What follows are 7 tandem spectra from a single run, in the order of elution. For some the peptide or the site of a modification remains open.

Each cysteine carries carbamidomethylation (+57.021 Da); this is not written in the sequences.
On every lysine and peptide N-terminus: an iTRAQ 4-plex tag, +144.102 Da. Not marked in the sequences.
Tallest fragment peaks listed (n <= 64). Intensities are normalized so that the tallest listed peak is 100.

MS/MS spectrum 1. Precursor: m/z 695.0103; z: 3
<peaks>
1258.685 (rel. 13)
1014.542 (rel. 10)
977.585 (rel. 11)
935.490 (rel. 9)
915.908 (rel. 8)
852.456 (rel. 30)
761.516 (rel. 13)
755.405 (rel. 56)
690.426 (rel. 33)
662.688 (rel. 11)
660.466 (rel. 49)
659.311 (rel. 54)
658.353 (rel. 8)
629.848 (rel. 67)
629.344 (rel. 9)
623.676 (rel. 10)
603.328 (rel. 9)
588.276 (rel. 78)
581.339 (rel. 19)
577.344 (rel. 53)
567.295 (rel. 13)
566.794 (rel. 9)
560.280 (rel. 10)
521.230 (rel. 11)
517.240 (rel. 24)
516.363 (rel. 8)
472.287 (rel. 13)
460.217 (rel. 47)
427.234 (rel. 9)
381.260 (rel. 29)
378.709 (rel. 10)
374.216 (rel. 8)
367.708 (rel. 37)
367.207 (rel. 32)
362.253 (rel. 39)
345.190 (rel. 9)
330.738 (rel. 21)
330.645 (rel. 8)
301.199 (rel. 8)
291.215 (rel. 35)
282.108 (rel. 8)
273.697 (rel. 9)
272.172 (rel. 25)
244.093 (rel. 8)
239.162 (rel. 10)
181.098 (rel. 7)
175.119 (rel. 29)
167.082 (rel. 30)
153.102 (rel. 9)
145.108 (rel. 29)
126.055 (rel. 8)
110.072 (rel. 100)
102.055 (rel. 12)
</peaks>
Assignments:
- y1 +R, 175.12
- y2 +P, 272.17
- y4 +TV, 472.29
- y6 +GE, 658.35
- y7 +P, 755.41
- y8 +P, 852.46
- y9(2+) +T[Phospho], 517.24
- b4(2+), 367.21
- y9-H3PO4, 935.49
- b8-H3PO4(2+), 566.79
- imm(E), 102.06
- intact tag, 145.11
- b4(2+) 13C, 367.71
- b8-H3PO4(2+) 13C, 567.30
Possible peptides:
1. KSNDTSQT[Phospho]PPGETVPR with an M+1 precursor (0.80)
2. KSNDT[Phospho]SQTPPGETVPR with an M+1 precursor (0.10)
3. KSNDTS[Phospho]QTPPGETVPR with an M+1 precursor (0.05)

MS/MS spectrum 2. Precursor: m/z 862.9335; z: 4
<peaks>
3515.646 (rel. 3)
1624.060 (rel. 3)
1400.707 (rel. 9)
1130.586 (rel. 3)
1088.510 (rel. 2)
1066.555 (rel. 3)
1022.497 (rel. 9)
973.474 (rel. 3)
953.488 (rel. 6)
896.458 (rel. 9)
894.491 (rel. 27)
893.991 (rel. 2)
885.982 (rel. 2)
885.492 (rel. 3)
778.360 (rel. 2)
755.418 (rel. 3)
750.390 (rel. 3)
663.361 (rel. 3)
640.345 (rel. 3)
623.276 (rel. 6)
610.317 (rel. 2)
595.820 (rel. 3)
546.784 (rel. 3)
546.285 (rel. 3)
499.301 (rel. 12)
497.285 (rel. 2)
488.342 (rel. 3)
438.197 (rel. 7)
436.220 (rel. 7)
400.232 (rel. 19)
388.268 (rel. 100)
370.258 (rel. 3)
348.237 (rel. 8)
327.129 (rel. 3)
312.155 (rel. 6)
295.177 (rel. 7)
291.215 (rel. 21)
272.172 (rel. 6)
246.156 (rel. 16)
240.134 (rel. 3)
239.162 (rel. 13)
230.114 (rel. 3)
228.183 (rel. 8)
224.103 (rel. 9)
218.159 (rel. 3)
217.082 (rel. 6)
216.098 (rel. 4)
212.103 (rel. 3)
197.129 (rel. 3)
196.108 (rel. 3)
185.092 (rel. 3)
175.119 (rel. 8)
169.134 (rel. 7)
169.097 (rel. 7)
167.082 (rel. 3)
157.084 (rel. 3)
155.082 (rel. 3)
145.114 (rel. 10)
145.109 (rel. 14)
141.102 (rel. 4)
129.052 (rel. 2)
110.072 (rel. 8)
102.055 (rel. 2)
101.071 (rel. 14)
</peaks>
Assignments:
- y1 +K, 291.22
- y2 +P, 388.27
- y14(2+), 894.49
- y17(2+) +DTQ, 1066.56
- b1 +T, 246.16
- b3 +PG, 400.23
- b4 +P, 497.29
- b8, 896.46
- b9 +G, 953.49
- y2-H2O, 370.26
- y3-H2O, 499.30
- y9-H2O, 1130.59
- y14-H2O(2+), 885.49
- y14-NH3(2+), 885.98
- b6-H2O, 663.36
- b7-H2O, 750.39
- b10-H3PO4, 1022.50
- a1, 218.16
- int(PA-CO), 141.10
- int(PG), 155.08
- int(PS-H2O), 167.08
- int(PA), 169.10
- int(PV-CO), 169.13
- int(PS), 185.09
- int(PV), 197.13
- int(TQ-H2O), 212.10
- int(SQ), 216.10
- int(DT), 217.08
- int(TQ), 230.11
- int(PAA), 240.13
- int(PVD), 312.16
- int(PGPPS), 436.22
- int(PAAQKD), 755.42
- imm(Q), 101.07
- imm(E), 102.06
- intact tag, 145.11
Possible peptides:
1. TPGPPSSQGS[Phospho]PVDTQPAAQKDSSQTLEPK with an M+1 precursor (0.85)
2. something else (0.15)
PTMs: phosphorylation on S10
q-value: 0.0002
Order taken from the database: P2-G3, P5-Q8, S10-V12, D13-Q15, P16-E27

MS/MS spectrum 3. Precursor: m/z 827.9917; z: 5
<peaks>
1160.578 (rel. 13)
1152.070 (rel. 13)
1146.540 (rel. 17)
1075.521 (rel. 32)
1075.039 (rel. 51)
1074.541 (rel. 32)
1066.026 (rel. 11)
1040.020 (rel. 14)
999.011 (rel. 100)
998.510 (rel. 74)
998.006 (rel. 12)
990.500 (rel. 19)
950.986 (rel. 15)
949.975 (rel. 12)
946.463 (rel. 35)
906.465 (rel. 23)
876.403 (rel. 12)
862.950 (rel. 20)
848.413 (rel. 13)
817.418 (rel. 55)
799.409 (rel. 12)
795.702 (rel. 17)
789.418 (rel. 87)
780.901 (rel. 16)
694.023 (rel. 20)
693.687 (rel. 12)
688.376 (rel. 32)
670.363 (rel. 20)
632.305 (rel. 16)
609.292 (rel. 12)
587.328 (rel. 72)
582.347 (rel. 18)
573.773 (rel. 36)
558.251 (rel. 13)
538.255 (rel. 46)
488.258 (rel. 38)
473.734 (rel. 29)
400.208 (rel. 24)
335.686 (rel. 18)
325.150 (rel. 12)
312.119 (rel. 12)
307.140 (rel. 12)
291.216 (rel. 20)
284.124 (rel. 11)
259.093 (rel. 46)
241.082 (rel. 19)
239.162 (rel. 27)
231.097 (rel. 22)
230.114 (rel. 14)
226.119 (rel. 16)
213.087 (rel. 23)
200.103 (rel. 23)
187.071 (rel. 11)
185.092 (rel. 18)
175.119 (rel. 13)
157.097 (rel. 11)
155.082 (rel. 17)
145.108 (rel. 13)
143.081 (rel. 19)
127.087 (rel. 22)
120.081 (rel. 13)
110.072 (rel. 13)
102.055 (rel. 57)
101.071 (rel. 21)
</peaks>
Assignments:
- y1 +R, 175.12
- y12(2+), 789.42
- y13(2+) +F, 862.95
- y14(2+) +S, 906.47
- y15(2+) +S, 949.98
- y16(2+) +P, 998.51
- b3 +QSQ, 488.26
- b4 +V, 587.33
- b5 +T, 688.38
- b6 +E, 817.42
- b7 +E, 946.46
- b9 +EA, 1146.54
- y12-NH3(2+), 780.90
- y17-H3PO4(2+), 1040.02
- y20-H3PO4(2+), 1160.58
- b5-H2O, 670.36
- b6-H2O, 799.41
- int(EGP), 284.12
- imm(Q), 101.07
- imm(E), 102.06
- imm(H), 110.07
- imm(F), 120.08
- intact tag, 145.11
- y16(2+) 13C, 999.01
Possible peptides:
1. QSQVTEEEAAAAQTEGPST[Phospho]PSSFPAQEEHREKPGR with an M+1 precursor (0.65)
2. QSQVTEEEAAAAQTEGPS[Phospho]TPSSFPAQEEHREKPGR with an M+1 precursor (0.15)
3. something else (0.20)

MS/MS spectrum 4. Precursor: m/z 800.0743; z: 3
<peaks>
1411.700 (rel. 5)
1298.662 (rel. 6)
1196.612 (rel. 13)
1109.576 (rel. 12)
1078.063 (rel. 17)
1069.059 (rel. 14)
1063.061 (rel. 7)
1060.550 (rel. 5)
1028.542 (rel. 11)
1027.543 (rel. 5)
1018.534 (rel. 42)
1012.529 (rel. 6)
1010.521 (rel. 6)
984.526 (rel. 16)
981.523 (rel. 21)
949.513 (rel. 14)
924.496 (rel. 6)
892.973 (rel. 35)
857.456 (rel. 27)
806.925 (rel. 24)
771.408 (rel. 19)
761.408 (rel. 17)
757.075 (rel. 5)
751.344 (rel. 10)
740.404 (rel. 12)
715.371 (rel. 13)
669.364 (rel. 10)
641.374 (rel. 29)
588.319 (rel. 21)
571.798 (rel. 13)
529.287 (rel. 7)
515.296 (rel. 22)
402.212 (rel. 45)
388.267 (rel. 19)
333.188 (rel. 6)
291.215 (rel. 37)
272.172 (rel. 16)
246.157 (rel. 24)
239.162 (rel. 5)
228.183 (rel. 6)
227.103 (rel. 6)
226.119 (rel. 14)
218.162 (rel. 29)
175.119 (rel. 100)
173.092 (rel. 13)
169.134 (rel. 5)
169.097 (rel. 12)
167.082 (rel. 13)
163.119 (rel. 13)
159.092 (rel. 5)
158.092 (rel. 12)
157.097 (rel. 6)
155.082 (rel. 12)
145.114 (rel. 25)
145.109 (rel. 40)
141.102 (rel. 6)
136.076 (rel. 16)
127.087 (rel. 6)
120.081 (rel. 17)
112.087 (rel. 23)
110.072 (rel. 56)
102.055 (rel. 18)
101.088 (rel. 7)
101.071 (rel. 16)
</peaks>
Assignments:
- y1 +R, 175.12
- y6, 641.37
- y16(2+), 771.41
- y17(2+) +A, 806.93
- y18(2+) +T, 857.46
- y19(2+) +A, 892.97
- y20(2+) +I, 949.51
- b1 +T, 246.16
- b2 +S, 333.19
- y1-NH3, 158.09
- y9-NH3, 924.50
- y10-NH3, 981.52
- y12-NH3, 1109.58
- y13-NH3, 1196.61
- y15-NH3, 1411.70
- y22-H3PO4(2+), 1027.54
- b3-H3PO4, 402.21
- b4-H3PO4, 515.30
- b22-H3PO4(2+), 1063.06
- a1, 218.16
- int(PA-CO), 141.10
- int(AT-H2O), 155.08
- int(PA), 169.10
- int(AT), 173.09
- imm(Q), 101.07
- imm(R-NH3), 112.09
- intact tag, 145.11
Possible peptides:
1. TSS[Phospho]IATALNTSGAGGSRPAQAVR with an M+1 precursor (0.90)
PTMs: phosphorylation on S3
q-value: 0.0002
Order taken from the database: L8-R17, P18-V22

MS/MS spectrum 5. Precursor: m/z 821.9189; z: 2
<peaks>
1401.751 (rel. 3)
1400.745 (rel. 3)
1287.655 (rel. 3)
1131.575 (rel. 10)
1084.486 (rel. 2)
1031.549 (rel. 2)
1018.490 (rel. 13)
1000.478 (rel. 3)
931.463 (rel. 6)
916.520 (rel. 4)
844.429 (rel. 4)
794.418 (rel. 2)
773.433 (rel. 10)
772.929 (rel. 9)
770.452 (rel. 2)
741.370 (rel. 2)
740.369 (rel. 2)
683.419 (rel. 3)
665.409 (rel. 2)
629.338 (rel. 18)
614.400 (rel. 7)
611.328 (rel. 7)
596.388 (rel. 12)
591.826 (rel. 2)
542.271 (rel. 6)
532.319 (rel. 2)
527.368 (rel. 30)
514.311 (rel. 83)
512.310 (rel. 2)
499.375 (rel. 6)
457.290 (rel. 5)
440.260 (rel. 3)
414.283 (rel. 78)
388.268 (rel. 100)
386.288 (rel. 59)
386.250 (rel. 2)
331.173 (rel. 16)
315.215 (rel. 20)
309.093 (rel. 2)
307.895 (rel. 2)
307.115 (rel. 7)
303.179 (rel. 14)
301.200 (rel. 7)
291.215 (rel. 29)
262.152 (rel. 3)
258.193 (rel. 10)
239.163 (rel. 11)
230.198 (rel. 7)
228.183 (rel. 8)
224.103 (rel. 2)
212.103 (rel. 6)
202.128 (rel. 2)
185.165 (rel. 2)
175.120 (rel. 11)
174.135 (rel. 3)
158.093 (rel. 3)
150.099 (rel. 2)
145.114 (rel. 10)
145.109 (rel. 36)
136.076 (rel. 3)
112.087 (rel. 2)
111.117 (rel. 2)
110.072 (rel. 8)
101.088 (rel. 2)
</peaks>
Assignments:
- y1 +K, 291.22
- y2 +P, 388.27
- b1 +L, 258.19
- b2 +G, 315.22
- b3 +V, 414.28
- b4 +L, 527.37
- b5 +S, 614.40
- b8 +SSQ, 916.52
- b9 +N[Deamidated], 1031.55
- y3-H3PO4, 457.29
- y4-H3PO4, 514.31
- y5-H3PO4, 629.34
- y7-H3PO4, 844.43
- y8-H3PO4, 931.46
- y9-H3PO4, 1018.49
- y10-H3PO4, 1131.58
- y12-H3PO4, 1287.66
- b5-H2O, 596.39
- b6-H2O, 683.42
- b7-H2O, 770.45
- a1, 230.20
- a3, 386.29
- a4, 499.38
- prec-H3PO4(2+), 772.93
- intact tag, 145.11
- prec-H3PO4(2+) 13C, 773.43
Possible peptides:
1. LGVLSSSQN[Deamidated]GS[Phospho]PK (0.90)
PTMs: deamidation on N9 and phosphorylation on S11
Precursor error: +0.8 ppm
Order taken from the database: S6-Q8, G10-S11

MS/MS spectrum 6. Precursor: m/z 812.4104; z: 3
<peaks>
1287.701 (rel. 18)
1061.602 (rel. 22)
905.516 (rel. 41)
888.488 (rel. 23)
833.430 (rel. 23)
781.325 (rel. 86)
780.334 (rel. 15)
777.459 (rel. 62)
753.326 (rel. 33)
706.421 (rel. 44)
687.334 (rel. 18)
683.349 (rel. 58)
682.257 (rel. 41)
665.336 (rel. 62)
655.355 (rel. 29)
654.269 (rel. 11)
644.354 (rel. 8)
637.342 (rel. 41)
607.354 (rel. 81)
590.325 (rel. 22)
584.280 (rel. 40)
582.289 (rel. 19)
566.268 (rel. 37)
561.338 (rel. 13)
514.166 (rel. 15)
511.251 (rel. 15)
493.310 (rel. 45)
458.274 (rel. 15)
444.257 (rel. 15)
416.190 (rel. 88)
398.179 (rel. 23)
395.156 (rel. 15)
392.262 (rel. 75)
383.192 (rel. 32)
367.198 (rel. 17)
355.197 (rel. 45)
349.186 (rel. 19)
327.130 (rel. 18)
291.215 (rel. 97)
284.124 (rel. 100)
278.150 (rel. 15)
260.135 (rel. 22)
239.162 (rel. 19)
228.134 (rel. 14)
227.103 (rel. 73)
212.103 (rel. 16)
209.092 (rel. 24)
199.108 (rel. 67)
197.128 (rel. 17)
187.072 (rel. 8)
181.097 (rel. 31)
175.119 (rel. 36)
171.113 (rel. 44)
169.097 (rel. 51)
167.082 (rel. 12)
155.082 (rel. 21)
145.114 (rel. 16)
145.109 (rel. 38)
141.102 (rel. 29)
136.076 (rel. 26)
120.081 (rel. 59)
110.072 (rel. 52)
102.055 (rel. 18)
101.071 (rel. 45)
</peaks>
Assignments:
- y1 +K, 291.22
- y2 +T, 392.26
- y3 +T, 493.31
- y4 +N, 607.35
- y5 +V, 706.42
- y6 +A, 777.46
- y7 +Q, 905.52
- y9 +GV, 1061.60
- y11 +PE, 1287.70
- y11(2+), 644.35
- b1 +N[Deamidated], 260.14
- b3 +S[Phospho]S, 514.17
- b5 +PA, 682.26
- b6 +V, 781.33
- y4-NH3, 590.33
- y7-NH3, 888.49
- y7-H2O(2+), 444.26
- b3-H3PO4, 416.19
- b5-H3PO4, 584.28
- b6-H3PO4, 683.35
- a6, 753.33
- int(PA-CO), 141.10
- int(PA), 169.10
- int(AV), 171.11
- int(PT-H2O), 181.10
- int(EG), 187.07
- int(VP), 197.13
- int(PT), 199.11
- int(PE-H2O), 209.09
- int(PE), 227.10
- int(VQ), 228.13
- int(PEG), 284.12
- int(SPAV), 355.20
- int(PAPT), 367.20
- int(PEGV), 383.19
- int(PEGVQ), 511.25
- int(PEGVQA), 582.29
- imm(Q), 101.07
- imm(E), 102.06
- intact tag, 145.11
Possible peptides:
1. N[Deamidated]S[Phospho]SPAVPAPTPEGVQAVNTTK with an M+1 precursor (0.90)
PTMs: deamidation on N1 and phosphorylation on S2
Order taken from the database: S2-S3, P4-A5, P7-T10, P11-E12, G13-V14

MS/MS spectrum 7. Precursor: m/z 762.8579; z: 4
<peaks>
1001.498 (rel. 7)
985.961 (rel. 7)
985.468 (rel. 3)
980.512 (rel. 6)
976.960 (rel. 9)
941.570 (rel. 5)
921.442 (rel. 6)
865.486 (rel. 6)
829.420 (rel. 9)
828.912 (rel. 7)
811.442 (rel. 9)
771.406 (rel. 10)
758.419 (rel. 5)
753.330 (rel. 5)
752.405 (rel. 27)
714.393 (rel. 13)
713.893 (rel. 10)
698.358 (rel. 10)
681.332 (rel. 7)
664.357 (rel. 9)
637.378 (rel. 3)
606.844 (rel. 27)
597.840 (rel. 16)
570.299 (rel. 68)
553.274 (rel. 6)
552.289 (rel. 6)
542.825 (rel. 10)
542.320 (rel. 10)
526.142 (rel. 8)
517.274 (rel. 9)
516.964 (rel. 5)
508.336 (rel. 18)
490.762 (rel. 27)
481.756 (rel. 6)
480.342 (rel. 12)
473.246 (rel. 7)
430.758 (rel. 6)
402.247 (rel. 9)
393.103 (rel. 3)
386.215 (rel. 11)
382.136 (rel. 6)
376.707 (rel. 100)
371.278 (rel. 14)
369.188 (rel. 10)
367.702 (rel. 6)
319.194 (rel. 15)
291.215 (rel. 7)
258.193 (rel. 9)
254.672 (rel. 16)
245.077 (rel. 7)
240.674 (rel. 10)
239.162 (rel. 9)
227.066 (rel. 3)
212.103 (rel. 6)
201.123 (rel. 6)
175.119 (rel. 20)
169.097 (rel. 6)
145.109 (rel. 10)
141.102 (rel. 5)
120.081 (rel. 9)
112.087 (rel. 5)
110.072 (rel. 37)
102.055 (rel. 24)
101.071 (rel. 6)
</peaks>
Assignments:
- y1 +R, 175.12
- y3 +PN, 386.22
- y4 +S, 473.25
- y5 +P, 570.30
- y6 +Q, 698.36
- y7 +L, 811.44
- y8(2+) +K, 542.32
- y9(2+) +E, 606.84
- y10(2+) +D, 664.36
- y11(2+) +V, 713.89
- y12(2+) +D, 771.41
- y13(2+) +D, 828.91
- b1 +L, 258.19
- b2 +L, 371.28
- b3 +H, 508.34
- b3(2+), 254.67
- b4 +E, 637.38
- b4(2+), 319.19
- b5 +D, 752.41
- b5(2+), 376.71
- b6 +L, 865.49
- b7 +D, 980.51
- b7(2+), 490.76
- y3-NH3, 369.19
- y5-H2O, 552.29
- y5-NH3, 553.27
- y6-NH3, 681.33
- y9-H2O(2+), 597.84
- y16-H3PO4(2+), 985.47
- b5-H2O(2+), 367.70
- b7-H2O(2+), 481.76
- a3, 480.34
- int(PN), 212.10
- int(ED-H2O), 227.07
- int(ED), 245.08
- int(HED), 382.14
- int(EK), 402.25
- int(DEK), 517.27
- imm(Q), 101.07
- imm(E), 102.06
- imm(H), 110.07
- imm(R-NH3), 112.09
- intact tag, 145.11
- y8(2+) 13C, 542.83
- y11(2+) 13C, 714.39
- y13(2+) 13C, 829.42
- y16-H3PO4(2+) 13C, 985.96
Possible peptides:
1. LLHEDLDES[Phospho]DDDVDEKLQPSPNR with an M+1 precursor (0.99)
PTMs: phosphorylation on S9
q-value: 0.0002
Order taken from the database: E8-D10, P21-N22

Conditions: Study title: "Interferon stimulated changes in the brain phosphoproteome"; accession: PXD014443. The specimen is from Mus musculus. Experimental condition: material: primary astrocytes; extract: singly phosphorylated peptides; fraction: 2. Digestion: trypsin. These spectra were measured on Q Exactive.